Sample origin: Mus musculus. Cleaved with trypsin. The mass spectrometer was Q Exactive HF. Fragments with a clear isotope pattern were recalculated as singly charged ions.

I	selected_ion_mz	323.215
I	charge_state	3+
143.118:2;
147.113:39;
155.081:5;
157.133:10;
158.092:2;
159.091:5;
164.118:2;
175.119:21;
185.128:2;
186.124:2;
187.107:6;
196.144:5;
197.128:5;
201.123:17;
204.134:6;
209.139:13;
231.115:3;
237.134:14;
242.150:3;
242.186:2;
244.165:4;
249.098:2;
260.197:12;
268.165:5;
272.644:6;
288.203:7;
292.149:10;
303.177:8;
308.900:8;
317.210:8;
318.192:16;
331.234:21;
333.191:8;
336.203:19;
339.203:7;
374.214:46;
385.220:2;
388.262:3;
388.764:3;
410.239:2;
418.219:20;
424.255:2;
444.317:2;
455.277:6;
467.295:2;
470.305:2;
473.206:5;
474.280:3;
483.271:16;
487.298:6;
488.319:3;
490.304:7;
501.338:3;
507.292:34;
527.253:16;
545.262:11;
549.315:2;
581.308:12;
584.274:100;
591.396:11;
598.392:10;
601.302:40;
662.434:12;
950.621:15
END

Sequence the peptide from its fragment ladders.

The uncharged mass of the precursor at m/z 323.215 (3+) is 966.623 Da.

y series | from C-terminus | start H2O + H+ (19.018):
y1 147.113: +128.095 = K
y2 260.197: +113.084 = L/I
y3 331.234: +71.037 = A
y4 444.317: +113.083 = L/I
y5 501.338: +57.021 = G
y6 598.392: +97.054 = P
Last y -> MH+ (whole peptide): 369.24 = a gap, not read here

b series read N-terminus first; origin at a proton (1.007):
b2 242.150: +241.143 = a gap consistent with L/I + Q
b4 467.295: +225.145 = a gap consistent with K + P

The complement of y 598.392 lies 128.10 from b 242.150: K

These singly charged ions give only part of the sequence: [gap 241.143]KPGLALK. Leu and Ile weigh the same, so both are written L.

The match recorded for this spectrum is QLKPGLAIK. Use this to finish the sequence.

QL accounts for the 241.143 gap (calc. 241.143).
Total: 966.623 Da calculated, 966.623 Da from the precursor.

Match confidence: 99%
Fragment annotation:
mz,ion
147.113,y1
242.150,b2
242.186,y2-H2O
260.197,y2
317.210,parent-H2O+++
331.234,y3
444.317,y4
467.295,b4
501.338,y5
507.292,b5-NH3
598.392,y6